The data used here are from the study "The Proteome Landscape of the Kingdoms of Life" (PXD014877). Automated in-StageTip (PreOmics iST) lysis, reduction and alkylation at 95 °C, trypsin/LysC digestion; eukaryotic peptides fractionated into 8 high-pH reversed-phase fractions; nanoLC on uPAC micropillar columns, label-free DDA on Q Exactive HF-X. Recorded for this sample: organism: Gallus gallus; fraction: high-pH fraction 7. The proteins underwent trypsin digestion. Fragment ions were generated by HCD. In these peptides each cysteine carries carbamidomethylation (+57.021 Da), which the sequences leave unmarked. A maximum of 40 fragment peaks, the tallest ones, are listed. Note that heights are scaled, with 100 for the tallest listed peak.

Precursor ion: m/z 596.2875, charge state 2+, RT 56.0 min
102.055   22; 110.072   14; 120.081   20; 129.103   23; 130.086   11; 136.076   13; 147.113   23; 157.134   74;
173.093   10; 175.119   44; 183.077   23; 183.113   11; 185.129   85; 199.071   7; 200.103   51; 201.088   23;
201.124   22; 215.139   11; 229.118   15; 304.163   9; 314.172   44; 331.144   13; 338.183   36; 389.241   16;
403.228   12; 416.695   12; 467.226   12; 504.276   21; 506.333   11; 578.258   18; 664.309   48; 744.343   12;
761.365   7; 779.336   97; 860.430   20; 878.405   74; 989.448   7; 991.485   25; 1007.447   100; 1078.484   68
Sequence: IAEVDCTVER
Reliability: confident
PTMs: only the fixed ones
Calculated mass: 1190.5601 Da
Precursor error: +0.3 ppm
Explained intensity: 69%
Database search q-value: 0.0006
Measured neutral mass: 1190.560 Da
Fragment annotation: immonium E = 102.055, a2 = 157.134, AE-CO internal = 173.093, y1 = 175.119, AE-H2O internal = 183.077, TV-H2O internal = 183.113, b2 = 185.129, AE internal = 201.088, TV internal = 201.124, EV internal = 229.118, y2 = 304.163, b3 = 314.172, y3 = 403.228, y4 = 504.276, y5 = 664.309, y6 = 779.336, y7 = 878.405, y8 = 1007.447, y9 = 1078.484